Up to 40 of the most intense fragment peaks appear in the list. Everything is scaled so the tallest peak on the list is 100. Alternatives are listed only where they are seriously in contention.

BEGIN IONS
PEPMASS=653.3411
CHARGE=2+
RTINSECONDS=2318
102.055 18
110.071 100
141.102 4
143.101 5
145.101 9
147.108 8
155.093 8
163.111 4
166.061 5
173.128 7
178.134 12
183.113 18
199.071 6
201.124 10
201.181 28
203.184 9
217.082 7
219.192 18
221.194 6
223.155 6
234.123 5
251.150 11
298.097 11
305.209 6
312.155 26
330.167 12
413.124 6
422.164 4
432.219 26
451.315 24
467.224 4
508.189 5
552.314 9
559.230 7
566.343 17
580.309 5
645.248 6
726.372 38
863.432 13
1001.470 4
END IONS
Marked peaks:
| m/z | ion |
|---|---|
| 102.055 | imm. E |
| 110.071 | imm. H |
| 173.128 | a(2)+ |
| 183.113 | b(2)-H2O+ |
| 199.071 | int SE-H2O |
| 201.124 | b(2)+ |
| 217.082 | int SE |
| 223.155 | int LH-CO |
| 251.150 | int LH |
| 298.097 | int HC[Carbamidomethyl] |
| 312.155 | b(3)-H2O+ |
| 330.167 | b(3)+ |
| 413.124 | int HC[Carbamidomethyl]D |
| 432.219 | y(4)++ |
| 451.315 | y(1)+ |
| 467.224 | int SELH |
| 552.314 | a(5)+ |
| 566.343 | y(2)+ |
| 580.309 | b(5)+ |
| 726.372 | y(3)+ |
| 863.432 | y(4)+ |
Sequences that fit:
* LSELHC[Carbamidomethyl]DK[iTRAQ8plex], 0.99
Modifications: carbamidomethylation on C6 and an iTRAQ 8-plex tag on K8
Elemental formula: C48[13C]7H92N15[15N]O18S
Cleavages seen: 6 of 7
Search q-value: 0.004
Measured neutral mass: 1304.668 Da
Residues the ladder does not order: L1-S2

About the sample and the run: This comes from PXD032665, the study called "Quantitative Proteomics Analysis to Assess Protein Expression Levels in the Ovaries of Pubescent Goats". This one is from Capra hircus. Sample details: strain: Anhui white goat; material: ovary; itraq mix: prepubertal and pubertal ovaries. Proteins were cut into peptides with trypsin. The spectra were recorded on Q Exactive HF.